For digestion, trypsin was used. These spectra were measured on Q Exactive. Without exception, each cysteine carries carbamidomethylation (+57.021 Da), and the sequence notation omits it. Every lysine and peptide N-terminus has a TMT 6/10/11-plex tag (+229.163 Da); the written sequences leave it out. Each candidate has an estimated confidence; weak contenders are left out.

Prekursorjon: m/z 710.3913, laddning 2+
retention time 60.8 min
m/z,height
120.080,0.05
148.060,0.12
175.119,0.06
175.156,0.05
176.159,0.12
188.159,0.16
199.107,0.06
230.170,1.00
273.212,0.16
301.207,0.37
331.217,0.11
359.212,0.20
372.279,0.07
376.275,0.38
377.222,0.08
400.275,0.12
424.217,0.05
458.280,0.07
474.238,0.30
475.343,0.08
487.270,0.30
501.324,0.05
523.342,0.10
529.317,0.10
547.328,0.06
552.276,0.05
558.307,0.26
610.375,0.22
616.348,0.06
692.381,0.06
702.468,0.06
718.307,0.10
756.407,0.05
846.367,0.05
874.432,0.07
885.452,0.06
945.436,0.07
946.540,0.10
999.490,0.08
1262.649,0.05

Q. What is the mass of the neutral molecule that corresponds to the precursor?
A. That works out to 1418.768 Da: (m/z − 1.00728) × 2.

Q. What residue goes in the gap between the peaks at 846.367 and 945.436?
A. The observed gap, 99.069, agrees with the residue mass of valine (V), 99.068.

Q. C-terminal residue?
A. Lysine, i.e. K.

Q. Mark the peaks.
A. 230.170 tag ion, 331.217 a1, 359.212 b1, 376.275 y1, 474.238 b2, 475.343 y2, 702.468 y4, 718.307 b4, 846.367 b5, 945.436 b6, 946.540 y6

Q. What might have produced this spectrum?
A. EN[+0.9840]EDQVVK
Confidence: very strong, 99%

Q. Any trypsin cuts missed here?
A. Missed sites: 0.

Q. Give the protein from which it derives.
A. 2-hydroxyacyl-CoA lyase 2 (ILVBL, A1L0T0), residues 592 to 599.

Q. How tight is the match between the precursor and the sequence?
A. By calculation the m/z is 710.3902, which means an error of +1.5 ppm.

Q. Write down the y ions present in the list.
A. y1, y2, y4 and y6.